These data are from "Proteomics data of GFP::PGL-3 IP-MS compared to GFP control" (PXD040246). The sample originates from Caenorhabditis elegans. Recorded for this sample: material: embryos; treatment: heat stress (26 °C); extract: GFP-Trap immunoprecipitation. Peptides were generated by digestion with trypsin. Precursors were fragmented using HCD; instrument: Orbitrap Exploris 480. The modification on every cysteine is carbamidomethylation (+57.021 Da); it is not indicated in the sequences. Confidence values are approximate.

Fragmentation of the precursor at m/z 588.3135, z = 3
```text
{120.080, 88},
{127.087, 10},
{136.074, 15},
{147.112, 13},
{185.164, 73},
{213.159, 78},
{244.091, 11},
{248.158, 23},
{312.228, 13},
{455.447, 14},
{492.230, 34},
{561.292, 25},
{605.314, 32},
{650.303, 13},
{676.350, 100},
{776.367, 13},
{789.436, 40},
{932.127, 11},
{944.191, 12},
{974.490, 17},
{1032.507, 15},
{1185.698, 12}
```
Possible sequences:
  VLVASNFNEIALDETK, very high
PTMs: none
Chemical formula: C78H127N19O27
Bonds covered: 9 of 15
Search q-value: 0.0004
Protein: Protein disulfide-isomerase 1 (pdi-1, Q17967)
Observed mass: 1761.919 Da
Order not fixed by the main ion series: V1-L2, A4-F7, N8-E9, D13-E14
Identified fragments: 120.080 [immonium F], 147.112 [y1], 185.164 [a2], 213.159 [b2], 244.091 [internal NE], 248.158 [y2], 312.228 [b3], 492.230 [y4], 605.314 [y5], 676.350 [y6], 789.436 [y7], 974.490 [b9], 1032.507 [y9]